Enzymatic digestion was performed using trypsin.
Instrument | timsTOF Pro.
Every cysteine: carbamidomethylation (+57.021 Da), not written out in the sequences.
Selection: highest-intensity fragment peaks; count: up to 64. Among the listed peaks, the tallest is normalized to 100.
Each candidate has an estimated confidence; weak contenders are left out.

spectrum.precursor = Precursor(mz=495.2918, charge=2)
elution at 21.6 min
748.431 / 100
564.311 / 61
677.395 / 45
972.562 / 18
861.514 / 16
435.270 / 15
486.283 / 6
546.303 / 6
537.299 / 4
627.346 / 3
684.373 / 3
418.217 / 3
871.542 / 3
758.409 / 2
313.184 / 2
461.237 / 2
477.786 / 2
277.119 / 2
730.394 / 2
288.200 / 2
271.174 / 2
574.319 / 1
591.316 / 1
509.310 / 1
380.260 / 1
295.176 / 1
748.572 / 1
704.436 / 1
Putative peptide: QLAIEFLR
P(correct): 99%
Competing matches: none
Modifications: none; Molecular formula: C46H76N12O12; Theoretical neutral mass: 988.5706 Da; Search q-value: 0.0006; Specificity: one end was not made by the enzyme; Order not shown by the fragments: L7-R8
Identified fragments:
m/z 288.20: y2
m/z 435.27: y3
m/z 564.31: y4
m/z 677.40: y5
m/z 748.43: y6
m/z 861.51: y7
m/z 313.18: b3
m/z 271.17: y2-NH3
m/z 546.30: y4-H2O
m/z 295.18: b3-H2O
m/z 537.30: b5-H2O
m/z 684.37: b6-H2O
m/z 486.28: p-H2O 2+
m/z 277.12: int EF
m/z 461.24: int AIEF